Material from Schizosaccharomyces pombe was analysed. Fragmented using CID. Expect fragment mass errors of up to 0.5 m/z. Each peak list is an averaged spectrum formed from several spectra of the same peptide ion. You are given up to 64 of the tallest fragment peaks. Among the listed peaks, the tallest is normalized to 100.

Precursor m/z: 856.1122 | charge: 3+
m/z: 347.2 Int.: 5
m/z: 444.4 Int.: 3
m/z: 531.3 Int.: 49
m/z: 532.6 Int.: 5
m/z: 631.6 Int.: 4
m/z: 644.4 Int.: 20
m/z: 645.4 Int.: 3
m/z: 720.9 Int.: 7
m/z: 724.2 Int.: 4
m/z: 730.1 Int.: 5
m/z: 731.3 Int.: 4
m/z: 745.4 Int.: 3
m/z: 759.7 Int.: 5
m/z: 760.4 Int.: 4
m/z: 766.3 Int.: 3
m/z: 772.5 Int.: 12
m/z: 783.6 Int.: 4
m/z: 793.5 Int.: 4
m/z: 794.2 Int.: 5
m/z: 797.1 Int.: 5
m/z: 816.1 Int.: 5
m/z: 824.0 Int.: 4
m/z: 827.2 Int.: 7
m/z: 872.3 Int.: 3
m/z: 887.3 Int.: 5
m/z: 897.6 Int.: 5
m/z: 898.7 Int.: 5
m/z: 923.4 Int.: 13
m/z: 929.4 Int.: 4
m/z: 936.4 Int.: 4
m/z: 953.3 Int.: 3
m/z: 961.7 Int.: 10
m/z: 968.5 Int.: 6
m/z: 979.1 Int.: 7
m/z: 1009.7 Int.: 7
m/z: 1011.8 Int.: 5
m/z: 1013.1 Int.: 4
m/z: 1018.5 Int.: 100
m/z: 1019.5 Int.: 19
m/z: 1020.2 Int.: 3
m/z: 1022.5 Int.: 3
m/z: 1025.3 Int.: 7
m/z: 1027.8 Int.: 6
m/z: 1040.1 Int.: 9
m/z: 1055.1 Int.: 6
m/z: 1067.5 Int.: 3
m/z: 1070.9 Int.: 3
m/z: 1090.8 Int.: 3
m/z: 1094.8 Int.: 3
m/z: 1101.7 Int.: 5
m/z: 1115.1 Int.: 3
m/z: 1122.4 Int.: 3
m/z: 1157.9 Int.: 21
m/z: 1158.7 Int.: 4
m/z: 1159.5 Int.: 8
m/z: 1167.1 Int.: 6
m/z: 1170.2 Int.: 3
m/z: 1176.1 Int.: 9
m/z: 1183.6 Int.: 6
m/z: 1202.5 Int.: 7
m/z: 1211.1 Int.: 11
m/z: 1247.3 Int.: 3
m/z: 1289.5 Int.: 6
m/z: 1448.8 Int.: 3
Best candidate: IYQILNAAC[Carbamidomethyl]ELTDFAAQIPSISK
Assignment confidence: 99%
Elemental formula: C115H184N28O36S | Protein match: Pumilio domain-containing protein P35G2.14 (SPBP35G2.14, Q9P789) | Protein's organism: Schizosaccharomyces pombe | Stretches of unproven order: I1-I4, A7-C9, E10-L11, T12-A16, P19-S20
Fragment assignments:
- y3, 347.2
- y5, 531.3
- y6, 644.4
- b6, 745.4
- y14^2, 760.4
- y7, 772.5
- b17^2, 961.7
- y18^2, 968.5
- b18^2, 1018.5
- y19^2, 1025.3
- b21-H2O^2, 1157.9
- b10-NH3 or y11-NH3, 1159.5
- b21^2, 1167.1
- b22^2, 1211.1
- b11, 1289.5